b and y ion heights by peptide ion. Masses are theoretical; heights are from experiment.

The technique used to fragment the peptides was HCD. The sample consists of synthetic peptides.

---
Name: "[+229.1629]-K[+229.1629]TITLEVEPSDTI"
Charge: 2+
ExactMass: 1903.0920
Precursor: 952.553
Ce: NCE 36
x: [132.102,233.150,348.177,435.209,532.261,572.871,587.428,622.405,661.304,686.926,688.476,735.453,778.969,801.560,836.482,902.608,1015.692,1144.734,1243.803,1372.845]
rel: [0.01,0.07,0.02,0.01,0.36,1.00,0.10,0.41,0.01,0.61,0.07,0.05,0.02,0.08,0.07,0.09,0.08,0.25,0.13,0.20]
label: ["y1","y2","y3","y4","y5","b6++","b1","b7++","y6","b8++","b2","b9++","b10++","b3","b11++","b4","b5","b6","b7","b8"]

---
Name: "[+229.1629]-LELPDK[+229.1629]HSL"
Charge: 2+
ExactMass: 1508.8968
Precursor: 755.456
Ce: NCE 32
x: [110.071,343.254,356.193,463.269,472.297,519.811,577.863,584.332,585.381,646.392,682.434,689.908,713.451,797.461,828.478,925.530,1038.615,1154.719,1167.657]
rel: [0.02,0.44,0.10,0.04,1.00,0.02,0.25,0.02,0.78,0.68,0.03,0.43,0.92,0.75,0.06,0.87,0.27,0.04,0.27]
label: ["imm. H","b1","y3","y6++","b2","y7++","b6++","y8++","b3","b7++","b4","b8++","y4","b5","y5","y6","y7","b6","y8"]

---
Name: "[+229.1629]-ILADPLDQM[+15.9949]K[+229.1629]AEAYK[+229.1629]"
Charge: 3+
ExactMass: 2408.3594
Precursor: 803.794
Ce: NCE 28
x: [343.254,376.276,456.338,527.375,610.376,642.402,721.908,884.489,967.566,1034.063,1095.625]
rel: [0.25,0.08,0.17,0.08,0.08,1.00,0.50,0.92,0.17,0.08,0.08]
label: ["b1","y1","b2","b3","y3","b4","y8++","y11++","b7","y14++","b8"]

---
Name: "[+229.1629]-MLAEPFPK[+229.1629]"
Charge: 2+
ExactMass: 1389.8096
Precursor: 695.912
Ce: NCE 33
x: [359.228,361.211,376.276,473.328,474.295,545.332,620.397,674.374,717.450,771.427,846.492,917.529,918.496,1030.613]
rel: [0.01,0.54,0.07,1.00,0.33,0.29,0.05,0.50,0.45,0.03,0.05,0.08,0.11,0.06]
label: ["y4++","b1","y1","y2","b2","b3","y3","b4","y4","b5","y5","y6","b6","y7"]

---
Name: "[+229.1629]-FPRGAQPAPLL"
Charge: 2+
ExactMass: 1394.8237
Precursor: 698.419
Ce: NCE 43
x: [132.102,245.186,342.239,377.239,379.729,413.276,443.758,461.777,474.291,492.285,510.329,527.803,576.330,630.393,632.872,687.414,758.451,886.510,922.547,983.562,1019.600,1054.599]
rel: [0.04,0.41,0.44,0.65,0.19,0.04,1.00,0.02,0.03,0.98,0.03,0.68,0.16,0.08,0.03,0.04,0.12,0.30,0.01,0.09,0.11,0.18]
label: ["y1","y2","y3","b1","b5++","y4","b6++","y9++","b2","b7++","y5","b8++","b9++","b3","b10++","b4","b5","b6","y9","b7","y10","b8"]

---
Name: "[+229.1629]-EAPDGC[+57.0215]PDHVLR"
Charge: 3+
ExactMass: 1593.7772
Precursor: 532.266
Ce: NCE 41
x: [175.119,262.669,288.203,320.182,359.213,368.709,387.271,430.250,524.330,527.303,639.357,642.330,699.351,736.410,859.382,896.441,953.462,1068.489,1071.461,1165.542]
rel: [0.29,0.13,0.14,0.05,0.34,0.10,0.20,1.00,0.64,0.03,0.18,0.51,0.33,0.49,0.06,0.01,0.02,0.01,0.04,0.01]
label: ["y1","y4++","y2","y5++","b1","y6++","y3","b2","y4","b3","y5","b4","b5","y6","b6","y7","y8","y9","b8","y10"]

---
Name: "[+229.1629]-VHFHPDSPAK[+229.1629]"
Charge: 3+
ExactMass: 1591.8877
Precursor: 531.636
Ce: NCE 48
x: [233.652,272.686,329.239,376.276,447.313,466.298,481.756,544.366,613.366,631.398,746.425,750.425,843.477]
rel: [0.03,0.08,0.85,0.40,0.29,1.00,0.02,0.30,0.25,0.21,0.07,0.02,0.03]
label: ["b2++","y3++","b1","y1","y2","b2","b6++","y3","b3","y4","y5","b4","y6"]

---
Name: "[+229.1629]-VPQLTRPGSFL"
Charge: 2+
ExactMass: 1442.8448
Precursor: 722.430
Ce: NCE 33
x: [279.170,329.239,462.795,520.277,554.350,558.314,656.882,667.434,676.378,768.482,777.425,890.509,1018.568,1115.621]
rel: [0.02,1.00,0.07,0.07,0.03,0.07,0.03,0.03,0.01,0.02,0.03,0.03,0.02,0.51]
label: ["y2","b1","b6++","y5","b3","y10++","b10++","b4","y6","b5","y7","y8","y9","y10"]

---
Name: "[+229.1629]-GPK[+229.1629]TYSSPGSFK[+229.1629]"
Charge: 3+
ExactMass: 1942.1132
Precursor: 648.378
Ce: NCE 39
x: [287.192,371.255,376.276,382.729,421.779,503.310,523.344,546.826,590.342,610.376,667.398,710.895,741.502,764.450,784.430,828.972,842.550,851.482,938.514,1092.645,1101.578,1179.677,1202.625]
rel: [0.27,0.12,0.61,0.18,0.30,0.38,0.31,0.66,0.55,0.28,0.66,0.13,0.07,1.00,0.07,0.18,0.06,0.26,0.28,0.07,0.09,0.08,0.08]
label: ["b1","b3++","y1","y5++","b4++","b5++","y2","b6++","b7++","y3","y4","b10++","b3","y5","b11++","y11++","b4","y6","y7","b6","y8","b7","y9"]

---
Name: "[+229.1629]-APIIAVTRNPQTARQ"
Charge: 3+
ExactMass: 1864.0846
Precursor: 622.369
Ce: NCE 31
x: [147.076,301.207,303.178,350.690,374.215,475.262,511.344,526.345,583.366,621.339,624.428,695.465,695.922,700.374,746.446,781.964,782.950,794.534,814.417,895.581]
rel: [0.16,0.83,0.06,0.11,0.07,0.08,0.19,0.47,0.61,0.08,0.25,0.40,0.22,0.45,0.16,0.22,1.00,0.09,0.22,0.06]
label: ["y1","b1","y2","y6++","y3","y4","b3","b8++","b9++","y11++","b4","b5","b11++","y6","b12++","b13++","y14++","b6","y7","b7"]

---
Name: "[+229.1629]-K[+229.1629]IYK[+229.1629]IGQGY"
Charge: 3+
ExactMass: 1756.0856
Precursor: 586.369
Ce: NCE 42
x: [182.081,239.103,294.218,350.760,367.161,424.183,432.291,537.267,587.428,610.920,667.462,695.973,700.512,760.002,863.576,894.525,1057.588,1170.672]
rel: [0.61,0.30,1.00,0.65,0.06,0.04,0.76,0.05,0.63,0.48,0.24,0.23,0.23,0.07,0.18,0.25,0.23,0.15]
label: ["y1","y2","b1++","b2++","y3","y4","b3++","y5","b1","b4++","b5++","b6++","b2","b7++","b3","y6","y7","y8"]